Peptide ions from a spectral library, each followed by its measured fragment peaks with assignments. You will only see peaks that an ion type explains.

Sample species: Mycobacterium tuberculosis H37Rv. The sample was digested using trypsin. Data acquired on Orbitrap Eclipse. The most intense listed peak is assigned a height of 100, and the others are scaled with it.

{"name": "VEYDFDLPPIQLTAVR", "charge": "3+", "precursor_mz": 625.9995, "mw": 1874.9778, "peaks": [[120.081, 27, "imm. F"], [136.076, 12, "imm. Y"], [175.119, 20, "y(1)"], [201.123, 23, "a(2)"], [229.119, 25, "b(2)"], [242.150, 6, "int(IQ)"], [279.100, 8, "int(YD)"], [335.206, 10, "y(6)-H2O^2"], [378.130, 11, "int(DFD)"], [436.256, 13, "int(PPIQ)"], [446.273, 27, "y(4)"], [449.282, 19, "y(8)^2"], [497.807, 100, "y(9)^2"], [541.195, 11, "int(YDFD)"], [559.357, 44, "y(5)"], [669.406, 10, "y(6)-H2O"], [670.395, 6, "y(6)-NH3"], [687.416, 57, "y(6)"], [769.306, 11, "b(6)"], [800.496, 20, "y(7)"], [882.393, 21, "b(7)"], [897.552, 77, "y(8)"], [994.605, 32, "y(9)"]]}
Confidence: very high, 99%

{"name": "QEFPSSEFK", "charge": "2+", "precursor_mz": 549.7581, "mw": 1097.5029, "peaks": [[120.081, 100, "imm. F"], [129.102, 23, "y(1)-H2O"], [147.113, 18, "y(1)"], [230.114, 15, "a(2)"], [240.098, 26, "b(2)-H2O"], [258.110, 11, "b(2)"], [294.181, 30, "y(2)"], [347.674, 26, "y(6)^2"], [387.169, 19, "b(3)-H2O"], [401.166, 10, "int(PSSE)"], [510.258, 11, "y(4)"], [540.757, 22, "p-H2O^2"], [597.291, 27, "y(5)"], [694.346, 84, "y(6)"], [787.327, 11, "b(7)-H2O"], [841.413, 29, "y(7)"]]}
Confidence: very high, 99%